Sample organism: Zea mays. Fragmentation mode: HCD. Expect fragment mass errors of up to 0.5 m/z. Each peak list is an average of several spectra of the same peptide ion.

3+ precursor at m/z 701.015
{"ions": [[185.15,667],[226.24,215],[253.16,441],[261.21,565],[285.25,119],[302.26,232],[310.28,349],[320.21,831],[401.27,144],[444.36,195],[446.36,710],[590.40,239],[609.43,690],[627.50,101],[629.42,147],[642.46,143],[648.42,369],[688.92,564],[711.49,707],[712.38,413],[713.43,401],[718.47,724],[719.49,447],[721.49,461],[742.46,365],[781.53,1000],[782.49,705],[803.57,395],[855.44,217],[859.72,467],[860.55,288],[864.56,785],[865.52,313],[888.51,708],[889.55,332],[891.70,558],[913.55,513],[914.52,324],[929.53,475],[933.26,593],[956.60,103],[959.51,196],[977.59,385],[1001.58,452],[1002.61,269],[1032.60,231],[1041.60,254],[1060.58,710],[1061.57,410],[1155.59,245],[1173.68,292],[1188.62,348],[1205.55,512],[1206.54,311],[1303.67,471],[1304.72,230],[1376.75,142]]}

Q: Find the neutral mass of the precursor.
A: 2100.023 Da, the result of (m/z minus 1.00728) times 3.

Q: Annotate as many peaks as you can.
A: 446.36 y4 | 609.43 y5 +Y | 781.53 y7 +AT | 1041.60 y9 +IM[Oxidation] | 1188.62 y10 +F | 1303.67 y11 +D | 891.70 y15²⁺ | 320.21 b3 +TAF | 913.55 b8 | 1060.58 b9 +F | 1173.68 b10 +I | 302.26 b3-H2O | 1155.59 b10-H2O | 1032.60 a9 | 914.52 b8 isotope | 1061.57 b9 isotope | 1304.72 y11 isotope

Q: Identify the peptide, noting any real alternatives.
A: TAFIVEHDFIM[Oxidation]ATYLADK
Posterior probability: 99%

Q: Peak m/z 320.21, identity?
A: The m/z 320.21 peak is b3, meaning the first 3 residues (TAF), charge 1+.

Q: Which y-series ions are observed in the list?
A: y4, y5, y7, y9, y10, y11 and y15.